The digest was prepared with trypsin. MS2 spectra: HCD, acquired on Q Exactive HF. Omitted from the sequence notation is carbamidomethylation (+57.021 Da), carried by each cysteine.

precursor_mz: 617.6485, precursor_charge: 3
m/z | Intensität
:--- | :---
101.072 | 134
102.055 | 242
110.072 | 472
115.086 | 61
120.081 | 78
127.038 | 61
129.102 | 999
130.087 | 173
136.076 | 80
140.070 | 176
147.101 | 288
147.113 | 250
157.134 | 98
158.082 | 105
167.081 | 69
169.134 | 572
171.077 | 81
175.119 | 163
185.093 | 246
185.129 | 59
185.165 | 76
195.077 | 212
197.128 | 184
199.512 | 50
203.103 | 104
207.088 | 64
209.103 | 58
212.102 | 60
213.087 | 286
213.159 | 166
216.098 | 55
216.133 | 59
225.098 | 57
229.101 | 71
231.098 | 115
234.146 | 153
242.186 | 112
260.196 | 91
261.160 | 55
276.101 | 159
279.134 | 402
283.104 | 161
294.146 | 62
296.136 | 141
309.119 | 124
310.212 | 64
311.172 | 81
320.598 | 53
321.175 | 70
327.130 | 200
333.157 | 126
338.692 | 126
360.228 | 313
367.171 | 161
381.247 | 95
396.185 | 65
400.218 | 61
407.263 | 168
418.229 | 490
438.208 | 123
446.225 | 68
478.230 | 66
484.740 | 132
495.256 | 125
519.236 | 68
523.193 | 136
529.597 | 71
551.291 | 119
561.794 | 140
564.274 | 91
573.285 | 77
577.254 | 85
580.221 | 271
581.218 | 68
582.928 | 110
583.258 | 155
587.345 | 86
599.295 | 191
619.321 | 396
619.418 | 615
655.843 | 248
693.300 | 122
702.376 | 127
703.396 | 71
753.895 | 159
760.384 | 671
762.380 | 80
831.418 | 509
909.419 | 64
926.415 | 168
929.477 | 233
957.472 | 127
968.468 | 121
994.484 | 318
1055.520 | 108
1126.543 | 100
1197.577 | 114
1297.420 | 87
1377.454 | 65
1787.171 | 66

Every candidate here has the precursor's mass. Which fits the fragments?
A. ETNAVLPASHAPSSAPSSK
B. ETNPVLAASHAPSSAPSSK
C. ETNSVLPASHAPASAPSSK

Best fit: B
The b and y ions that match come to 12 for A, 15 for B and 6 for C.

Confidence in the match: 99%
Peak identities:
102.055 a(1)
110.072 imm H
129.102 y(1)-H2O
130.087 y(1)-NH3
147.113 y(1)
203.103 a(2)
213.087 b(2)-H2O
216.133 y(2)-H2O
231.098 b(2)
234.146 y(2)
296.136 internal ASH
310.212 internal PVL
311.172 internal NPV
321.175 y(3)
327.130 b(3)-H2O
367.171 internal AASH
381.247 internal PVLA
400.218 y(4)-H2O
418.229 y(4)
484.740 y(10)++
599.295 y(13)++
655.843 y(14)++
753.895 y(16)++
760.384 y(8)
831.418 y(9)
968.468 y(10)
1055.520 y(11)
1126.543 y(12)
1197.577 y(13)